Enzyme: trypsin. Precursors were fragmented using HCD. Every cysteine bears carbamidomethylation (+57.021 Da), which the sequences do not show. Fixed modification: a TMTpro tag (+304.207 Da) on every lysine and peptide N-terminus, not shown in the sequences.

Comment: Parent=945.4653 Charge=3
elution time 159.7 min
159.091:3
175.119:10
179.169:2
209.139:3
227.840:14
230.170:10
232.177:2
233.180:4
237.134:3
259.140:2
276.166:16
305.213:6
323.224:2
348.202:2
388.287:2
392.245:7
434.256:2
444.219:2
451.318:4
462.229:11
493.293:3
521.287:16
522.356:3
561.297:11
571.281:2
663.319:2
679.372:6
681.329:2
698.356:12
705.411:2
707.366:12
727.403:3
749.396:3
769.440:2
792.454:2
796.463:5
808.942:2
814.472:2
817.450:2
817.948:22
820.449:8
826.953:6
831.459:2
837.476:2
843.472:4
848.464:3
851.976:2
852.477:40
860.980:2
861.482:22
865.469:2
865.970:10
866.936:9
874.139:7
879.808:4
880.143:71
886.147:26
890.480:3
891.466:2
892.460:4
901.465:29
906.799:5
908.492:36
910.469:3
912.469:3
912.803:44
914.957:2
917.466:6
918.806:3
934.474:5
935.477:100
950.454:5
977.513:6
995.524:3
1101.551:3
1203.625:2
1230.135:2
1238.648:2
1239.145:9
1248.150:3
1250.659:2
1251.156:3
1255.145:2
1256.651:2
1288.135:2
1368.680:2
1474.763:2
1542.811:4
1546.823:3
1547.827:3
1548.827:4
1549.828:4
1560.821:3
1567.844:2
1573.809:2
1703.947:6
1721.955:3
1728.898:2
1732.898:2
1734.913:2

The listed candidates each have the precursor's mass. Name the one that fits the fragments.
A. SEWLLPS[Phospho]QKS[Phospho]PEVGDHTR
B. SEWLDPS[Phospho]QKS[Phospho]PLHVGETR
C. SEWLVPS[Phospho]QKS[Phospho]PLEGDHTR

B, namely SEWLDPS[Phospho]QKS[Phospho]PLHVGETR. Totals of matched b and y ions: 6 for A, 12 for B and 6 for C.

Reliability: 99%
Assigned peaks:
m/z 159.091: imm W
m/z 175.119: y1
m/z 209.139: int HV-CO
m/z 237.134: int HV
m/z 259.140: y2-NH3
m/z 276.166: y2
m/z 305.213: cleaved tag
m/z 348.202: int PLH
m/z 392.245: b1
m/z 444.219: y4-H2O
m/z 462.229: y4
m/z 493.293: a2
m/z 521.287: b2
m/z 561.297: y5
m/z 679.372: a3
m/z 681.329: y6-NH3
m/z 698.356: y6
m/z 705.411: y10-H3PO4^2+
m/z 707.366: b3
m/z 769.440: y11-H3PO4^2+
m/z 792.454: a4
m/z 820.449: b4
m/z 831.459: b9-H3PO4^2+
m/z 890.480: y8-H2O
m/z 891.466: y8-NH3
m/z 901.465: y13-H3PO4^2+
m/z 908.492: y8
m/z 912.803: parent-H3PO4^3+
m/z 914.957: b10-H3PO4^2+
m/z 917.466: b5-H2O
m/z 935.477: b5
m/z 950.454: y13^2+
m/z 977.513: y9-H3PO4
m/z 1101.551: b7-H3PO4